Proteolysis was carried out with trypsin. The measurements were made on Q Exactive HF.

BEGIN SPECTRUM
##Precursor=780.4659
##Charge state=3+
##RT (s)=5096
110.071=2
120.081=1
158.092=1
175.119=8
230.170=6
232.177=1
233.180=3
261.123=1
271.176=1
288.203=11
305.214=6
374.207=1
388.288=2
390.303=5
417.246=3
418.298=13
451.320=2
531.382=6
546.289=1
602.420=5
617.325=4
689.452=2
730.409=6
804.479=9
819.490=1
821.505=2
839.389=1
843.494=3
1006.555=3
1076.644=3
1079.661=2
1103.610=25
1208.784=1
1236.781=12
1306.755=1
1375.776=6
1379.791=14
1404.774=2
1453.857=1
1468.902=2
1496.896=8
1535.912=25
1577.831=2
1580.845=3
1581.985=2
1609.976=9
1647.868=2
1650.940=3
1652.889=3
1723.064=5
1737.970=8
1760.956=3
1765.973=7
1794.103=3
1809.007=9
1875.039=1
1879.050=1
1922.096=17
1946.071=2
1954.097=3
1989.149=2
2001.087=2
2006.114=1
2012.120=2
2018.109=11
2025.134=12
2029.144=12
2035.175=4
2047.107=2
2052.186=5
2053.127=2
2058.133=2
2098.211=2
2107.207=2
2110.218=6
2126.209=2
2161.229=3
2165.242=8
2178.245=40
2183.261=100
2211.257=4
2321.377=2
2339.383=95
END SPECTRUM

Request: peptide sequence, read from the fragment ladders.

The precursor's neutral mass is 2338.376 Da, given m/z 780.4659 and charge 3+.

y series | from C-terminus | start H2O + H+ (19.018):
y1 175.119: +156.101 = R
y2 288.203: +113.084 = L/I
y3 417.246: +129.043 = E
y4 546.289: +129.043 = E
y5 617.325: +71.036 = A
y6 730.409: +113.084 = L/I
y7 843.494: +113.085 = L/I
y8 1006.555: +163.061 = Y
y9 1103.610: +97.055 = P
y10 1535.912: +432.302 = K(+304.21)
y11 1650.940: +115.028 = D
y12 1737.970: +87.030 = S
y13 1809.007: +71.037 = A
y14 1922.096: +113.089 = L/I
Gap between the last y ion and the whole peptide (MH+): 417.29 = L/I with the terminal +304.21

b ladder from the N-terminus, baseline proton = 1.007:
b1 418.298: +417.291 = L/I with the terminal +304.21
b2 531.382: +113.084 = L/I
b3 602.420: +71.038 = A
b4 689.452: +87.032 = S
b5 804.479: +115.027 = D
b6 1236.781: +432.302 = K(+304.21)
b8 1496.896: +260.115 = a mass that would fit L/I + M(+15.99), or P + Y
b9 1609.976: +113.080 = L/I
b10 1723.064: +113.088 = L/I
b11 1794.103: +71.039 = A
b13 2052.186: +258.083 = possibly E + E
MH+ less water exceeds the last b ion by 269.19, corresponding to a mass that would fit L/I + R

Match = (tmtpro)-ILASDK(tmtpro)PYILAEELR, mass (calc.) = 2338.376 Da. Telling L from I takes more than these masses.

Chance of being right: 99%
Annotated peaks: y1-NH3+ at 158.092 | y1+ at 175.119 | y2-NH3+ at 271.176 | y2+ at 288.203 | tag ion at 305.214 | int. PYI at 374.207 | a1+ at 390.303 | y3+ at 417.246 | b1+ at 418.298 | b2+ at 531.382 | y4+ at 546.289 | b3+ at 602.420 | y5+ at 617.325 | b4+ at 689.452 | y6+ at 730.409 | b5+ at 804.479 | y7+ at 843.494 | y8+ at 1006.555 | y9+ at 1103.610 | a6+ at 1208.784 | b6+ at 1236.781 | a8+ at 1468.902 | b8+ at 1496.896 | y10+ at 1535.912 | a9+ at 1581.985 | b9+ at 1609.976 | y11+ at 1650.940 | b10+ at 1723.064 | y12+ at 1737.970 | b11+ at 1794.103 | y13+ at 1809.007 | y14+ at 1922.096 | b13-NH3+ at 2035.175 | b13+ at 2052.186 | prec+ at 2339.383